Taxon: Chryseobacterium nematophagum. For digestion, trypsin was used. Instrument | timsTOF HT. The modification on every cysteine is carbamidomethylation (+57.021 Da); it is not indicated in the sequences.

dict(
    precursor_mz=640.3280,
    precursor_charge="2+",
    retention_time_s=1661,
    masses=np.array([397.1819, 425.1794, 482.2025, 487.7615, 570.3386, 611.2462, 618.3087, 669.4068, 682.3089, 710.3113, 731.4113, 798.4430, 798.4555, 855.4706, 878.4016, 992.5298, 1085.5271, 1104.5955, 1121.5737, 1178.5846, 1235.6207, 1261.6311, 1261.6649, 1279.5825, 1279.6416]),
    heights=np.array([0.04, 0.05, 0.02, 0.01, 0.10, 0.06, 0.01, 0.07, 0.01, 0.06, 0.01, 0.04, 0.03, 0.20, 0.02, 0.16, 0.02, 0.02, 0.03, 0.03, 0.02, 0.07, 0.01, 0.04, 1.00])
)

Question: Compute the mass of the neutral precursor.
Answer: Neutral mass: 1278.641 Da; formula: (m/z − 1.00728) × 2.

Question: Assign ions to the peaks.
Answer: 397.1819 = a4+ | 425.1794 = b4+ | 482.2025 = b5+ | 487.7615 = y9-H2O++ | 570.3386 = y5+ | 611.2462 = b6+ | 669.4068 = y6+ | 710.3113 = b7+ | 798.4430 = y7+ | 855.4706 = y8+ | 878.4016 = b9+ | 992.5298 = y9+ | 1121.5737 = y10+ | 1178.5846 = y11+ | 1279.6416 = parent+

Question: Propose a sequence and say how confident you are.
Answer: TGEHGEVPAVQR
Confidence in the match: very high, 99%

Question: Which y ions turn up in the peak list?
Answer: y5, y6, y7, y8, y9, y10 and y11.

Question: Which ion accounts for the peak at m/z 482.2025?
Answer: The peak at m/z 482.2025 is the ion b5+, which here means the first 5 residues (TGEHG), charge 1+.